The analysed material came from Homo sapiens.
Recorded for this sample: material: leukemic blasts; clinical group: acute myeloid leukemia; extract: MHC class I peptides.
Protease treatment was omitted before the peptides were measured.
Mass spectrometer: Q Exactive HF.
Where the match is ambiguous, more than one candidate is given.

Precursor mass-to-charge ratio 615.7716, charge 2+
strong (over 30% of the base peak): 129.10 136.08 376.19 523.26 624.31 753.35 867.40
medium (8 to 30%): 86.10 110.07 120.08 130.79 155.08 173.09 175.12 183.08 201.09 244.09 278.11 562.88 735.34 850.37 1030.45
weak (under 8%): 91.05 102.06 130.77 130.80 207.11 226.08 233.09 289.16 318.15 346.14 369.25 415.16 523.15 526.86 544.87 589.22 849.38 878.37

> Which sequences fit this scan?
EAYNETFSNR (confidence 99%)

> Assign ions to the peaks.
136.08 immonium Y, 624.31 y5, 867.40 y7, 753.35 y6, 523.26 y4, 376.19 y3, 1030.45 y8, 173.09 a2, 201.09 b2, 278.11 internal YN, 735.34 y6-H2O, 850.37 y7-NH3, 183.08 b2-H2O, 175.12 y1, 120.08 immonium F, 244.09 internal NE, 589.22 b5-H2O, 289.16 y2, 102.06 a1, 346.14 b3-H2O, 849.38 y7-H2O, 226.08 internal NE-H2O

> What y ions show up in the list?
y1, y2, y3, y4, y5, y6, y7 and y8.

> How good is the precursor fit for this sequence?
The mass error is -2.1 ppm, as the calculated m/z is 615.7729.